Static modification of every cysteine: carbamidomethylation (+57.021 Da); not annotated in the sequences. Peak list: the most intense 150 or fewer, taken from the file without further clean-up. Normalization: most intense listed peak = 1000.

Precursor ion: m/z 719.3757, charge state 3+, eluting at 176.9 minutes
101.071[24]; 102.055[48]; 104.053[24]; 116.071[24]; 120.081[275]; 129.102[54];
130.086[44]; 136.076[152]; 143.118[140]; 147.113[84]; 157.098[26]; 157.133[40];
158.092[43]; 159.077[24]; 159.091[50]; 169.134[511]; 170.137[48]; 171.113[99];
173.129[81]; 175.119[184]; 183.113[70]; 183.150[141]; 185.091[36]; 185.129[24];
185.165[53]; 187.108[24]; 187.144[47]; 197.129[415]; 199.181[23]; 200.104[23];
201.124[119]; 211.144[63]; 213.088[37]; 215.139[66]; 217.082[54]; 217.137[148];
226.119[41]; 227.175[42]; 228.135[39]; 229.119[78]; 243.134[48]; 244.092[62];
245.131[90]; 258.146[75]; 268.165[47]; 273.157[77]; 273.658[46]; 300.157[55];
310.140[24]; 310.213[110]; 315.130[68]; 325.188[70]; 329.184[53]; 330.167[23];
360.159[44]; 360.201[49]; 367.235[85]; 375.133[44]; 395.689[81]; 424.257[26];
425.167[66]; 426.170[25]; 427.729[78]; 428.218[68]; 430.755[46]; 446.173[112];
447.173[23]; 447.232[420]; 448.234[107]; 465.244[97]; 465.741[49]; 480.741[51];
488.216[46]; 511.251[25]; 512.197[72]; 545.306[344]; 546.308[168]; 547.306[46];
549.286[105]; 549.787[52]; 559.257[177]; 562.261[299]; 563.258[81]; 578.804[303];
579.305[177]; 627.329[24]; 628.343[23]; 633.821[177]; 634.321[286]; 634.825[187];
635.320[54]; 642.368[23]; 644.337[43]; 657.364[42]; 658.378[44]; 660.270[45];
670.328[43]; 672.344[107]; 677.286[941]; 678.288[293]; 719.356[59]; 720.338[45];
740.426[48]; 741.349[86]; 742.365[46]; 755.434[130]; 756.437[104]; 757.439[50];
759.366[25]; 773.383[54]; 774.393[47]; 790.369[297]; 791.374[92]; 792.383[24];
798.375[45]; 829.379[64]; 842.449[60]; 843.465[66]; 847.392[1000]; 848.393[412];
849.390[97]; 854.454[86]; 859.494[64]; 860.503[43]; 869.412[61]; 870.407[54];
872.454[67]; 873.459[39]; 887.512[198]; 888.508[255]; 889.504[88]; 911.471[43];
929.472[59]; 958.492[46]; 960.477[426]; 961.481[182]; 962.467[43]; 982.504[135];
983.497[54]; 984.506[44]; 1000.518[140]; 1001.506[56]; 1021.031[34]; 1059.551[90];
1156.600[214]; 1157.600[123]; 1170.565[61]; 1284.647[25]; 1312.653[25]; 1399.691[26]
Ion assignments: y1 (175.119) | y4 (360.201) | y5 (447.232) | y6 (562.261) | y7 (677.286) | y8 (790.369) | y8²⁺ (395.689) | y9 (847.392) | y10 (960.477) | y10²⁺ (480.741) | y11 (1059.551) | y12 (1156.600) | y12²⁺ (578.804) | y14 (1284.647) | b2 (245.131) | b3 (360.159) | b4 (488.216) | b5 (559.257) | b6 (672.344) | b7 (773.383) | b8 (872.454) | b9 (929.472) | b10 (1000.518) | y1-NH3 (158.092) | y7-NH3 (660.270) | y9-H2O (829.379) | y14-H2O²⁺ (633.821) | y14-NH3²⁺ (634.321) | b8-H2O (854.454) | b9-H2O (911.471) | b10-H2O (982.504) | a2 (217.137) | int. VG-CO (129.102) | int. IG-CO (143.118) | int. VG (157.098) | int. AI-CO (157.133) | int. PV-CO (169.134) | int. IG (171.113) | int. TV-CO (173.129) | int. TV-H2O (183.113) | int. AI (185.129) | int. IT-CO (187.144) | int. PV (197.129) | int. QA (200.104) | int. TV (201.124) | int. IT (215.139) | int. GAP (226.119) | int. VGA (228.135) | int. LN[Deamidated] (229.119) | int. DQ (244.092) | int. TVG (258.146) | int. APV (268.165) | int. PVI (310.213) | int. DQA (315.130) | int. VGAP (325.188) | int. TVGA (329.184) | int. PVIG (367.235) | int. MDQ (375.133) | int. MDQA (446.173) | imm. Q (101.071) | imm. M (104.053) | int. PV-CO isotope (170.137) | int. MDQA isotope (447.173) | y5 isotope (448.234) | y12²⁺ isotope (579.305) | y14-NH3²⁺ isotope (634.825) | y7 isotope (678.288) | b7 isotope (774.393) | y8 isotope (791.374) | y8 2nd isotope (792.383) | y9 isotope (848.393) | y9 2nd isotope (849.390) | b8 isotope (873.459) | y10 isotope (961.481) | y12 isotope (1157.600)
Proposed peptide: IMDQAITVGAPVIGLN[Deamidated]DSGGAR, 99%
Modified residues: deamidation on N16; Molecular formula: C91H154N26O32S; Calculated monoisotopic mass: 2155.0943 Da; Explained intensity: 68%; Cleavages seen: 18 of 21; Protein: Propionyl-CoA carboxylase beta chain, mitochondrial (PCCB, P05166); Taxon: Homo sapiens; Observed mass: 2155.105 Da; Order not fixed by the main ion series: I1-M2, G19-A21

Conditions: Taxon: Homo sapiens. Sample conditions: material: colorectal tissue, microdissected cells (FFPE); clinical group: adenoma. Cleavage enzyme: trypsin. Fragmentation used: HCD.